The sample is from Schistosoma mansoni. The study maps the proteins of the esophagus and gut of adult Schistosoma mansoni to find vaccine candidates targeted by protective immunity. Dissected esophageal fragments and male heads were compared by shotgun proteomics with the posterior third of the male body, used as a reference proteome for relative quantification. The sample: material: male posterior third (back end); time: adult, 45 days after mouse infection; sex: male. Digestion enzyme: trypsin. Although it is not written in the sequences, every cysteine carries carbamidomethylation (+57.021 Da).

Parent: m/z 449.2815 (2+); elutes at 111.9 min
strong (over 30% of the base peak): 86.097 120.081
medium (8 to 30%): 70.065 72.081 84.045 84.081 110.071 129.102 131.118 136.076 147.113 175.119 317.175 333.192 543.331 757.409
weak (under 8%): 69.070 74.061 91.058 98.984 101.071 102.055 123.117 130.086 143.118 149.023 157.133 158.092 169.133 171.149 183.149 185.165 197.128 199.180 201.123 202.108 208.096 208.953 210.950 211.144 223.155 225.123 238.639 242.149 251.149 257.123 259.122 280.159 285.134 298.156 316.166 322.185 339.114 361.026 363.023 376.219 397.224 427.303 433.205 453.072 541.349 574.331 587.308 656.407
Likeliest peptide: LQLPIWK [95%]
Molecular formula: C45H72N10O9
Theoretical neutral mass: 896.5484 Da
Matched intensity: 46%
Organism: Schistosoma mansoni
Observed mass: 896.548 Da
Peaks accounted for: 70.065 = imm(P), 84.045 = imm(Q-NH3), 84.081 = imm(K-NH3), 86.097 = imm(L/I), 101.071 = imm(Q), 129.102 = y_1-H2O, 130.086 = y_1-NH3, 147.113 = y_1, 225.123 = b_2-NH3, 242.149 = b_2, 316.166 = y_2-NH3, 333.192 = y_2, 397.224 = internal PIW, 543.331 = y_4, 656.407 = y_5
Another precursor seems to contribute: HLAHQLGLEFFEASAK/4 at m/z 450.24, with 251.149 = b_2, 322.185 = b_3, 376.219 = y_4, 587.308 = b_5, 757.409 = b_7